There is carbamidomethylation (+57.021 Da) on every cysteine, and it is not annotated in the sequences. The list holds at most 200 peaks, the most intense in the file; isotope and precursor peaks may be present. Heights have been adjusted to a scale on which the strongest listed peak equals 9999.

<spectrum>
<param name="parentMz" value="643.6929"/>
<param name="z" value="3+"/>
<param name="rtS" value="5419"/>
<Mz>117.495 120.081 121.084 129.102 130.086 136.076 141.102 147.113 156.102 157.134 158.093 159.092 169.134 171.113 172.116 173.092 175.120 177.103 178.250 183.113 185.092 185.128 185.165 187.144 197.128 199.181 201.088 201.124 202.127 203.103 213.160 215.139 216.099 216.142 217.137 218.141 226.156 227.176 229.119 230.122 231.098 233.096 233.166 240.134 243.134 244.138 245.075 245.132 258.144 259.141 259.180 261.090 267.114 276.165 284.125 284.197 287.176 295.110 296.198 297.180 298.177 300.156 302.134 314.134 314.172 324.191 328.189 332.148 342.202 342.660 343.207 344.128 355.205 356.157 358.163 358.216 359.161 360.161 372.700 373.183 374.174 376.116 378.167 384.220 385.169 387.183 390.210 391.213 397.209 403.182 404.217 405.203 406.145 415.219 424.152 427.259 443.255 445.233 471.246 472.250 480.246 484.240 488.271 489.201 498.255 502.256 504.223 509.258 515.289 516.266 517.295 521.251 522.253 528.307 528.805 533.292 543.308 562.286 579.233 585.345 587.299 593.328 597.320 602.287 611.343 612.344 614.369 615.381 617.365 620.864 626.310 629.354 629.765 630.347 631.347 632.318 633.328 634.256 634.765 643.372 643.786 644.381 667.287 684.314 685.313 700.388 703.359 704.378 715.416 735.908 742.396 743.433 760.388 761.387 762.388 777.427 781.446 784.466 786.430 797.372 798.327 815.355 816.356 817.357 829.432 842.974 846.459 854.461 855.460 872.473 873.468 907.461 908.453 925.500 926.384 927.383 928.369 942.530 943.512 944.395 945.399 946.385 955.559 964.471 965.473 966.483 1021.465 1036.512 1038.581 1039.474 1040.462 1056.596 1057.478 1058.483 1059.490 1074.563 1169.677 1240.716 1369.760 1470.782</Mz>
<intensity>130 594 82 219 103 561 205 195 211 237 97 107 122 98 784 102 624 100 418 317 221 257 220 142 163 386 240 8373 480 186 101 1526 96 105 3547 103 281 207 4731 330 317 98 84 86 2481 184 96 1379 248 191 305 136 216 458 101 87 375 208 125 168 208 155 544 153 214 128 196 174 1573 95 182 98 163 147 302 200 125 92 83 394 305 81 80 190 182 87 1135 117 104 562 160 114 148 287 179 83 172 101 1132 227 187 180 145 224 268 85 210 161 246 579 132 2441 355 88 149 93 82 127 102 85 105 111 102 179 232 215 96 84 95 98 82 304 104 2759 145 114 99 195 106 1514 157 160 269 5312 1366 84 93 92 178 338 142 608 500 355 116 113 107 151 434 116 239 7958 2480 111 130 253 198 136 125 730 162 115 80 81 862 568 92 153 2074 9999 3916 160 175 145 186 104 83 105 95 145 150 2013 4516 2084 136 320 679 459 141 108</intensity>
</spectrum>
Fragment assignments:
y1 147.113
y3 405.203
y3^2 203.103
y4 533.292
y5 630.347
y6 743.433
y7 872.473
y8 943.512
y9 1056.596
y9^2 528.805
y10 1169.677
y10^2 585.345
y11 1240.716
y11^2 620.864
y12 1369.760
y13^2 735.908
y14^2 786.430
y15^2 842.974
b2 245.132
b3 358.216
b7 760.388
y1-18 129.102
y1-17 130.086
y2-18 258.144
y4-17 516.266
y7-18 854.461
y8-18 925.500
y9-18 1038.581
y14-18^2 777.427
a2 217.137
int(TEA-18) 284.125
int(TEA) 302.134
int(TTE-18) 314.134
int(EAI) 314.172
int(TTE) 332.148
int(TTEA) 403.182
int(TEAI) 415.219
int(EAII) 427.259
int(LTTE) 445.233
int(PKEE) 484.240
a2 isotope 218.141
y5 isotope 631.347
b7 isotope 761.387
b7 2nd isotope 762.388
y7-18 isotope 855.460
ID: MLLTTEAIIAEIPKEEK - secure, 99%
Modifications: none
Formula: C86H149N19O28S
Calculated monoisotopic mass: 1928.0540 Da
Backbone bonds with an ion: 14 of 16
Precursor neutral mass: 1928.057 Da
Residues whose order the peaks leave open: M1-L2

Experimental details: Material from Moorella thermoacetica ATCC 39073 was analysed. The sample: strain: ATCC 39073. Digested with trypsin. Setup: Orbitrap Fusion Lumos, HCD.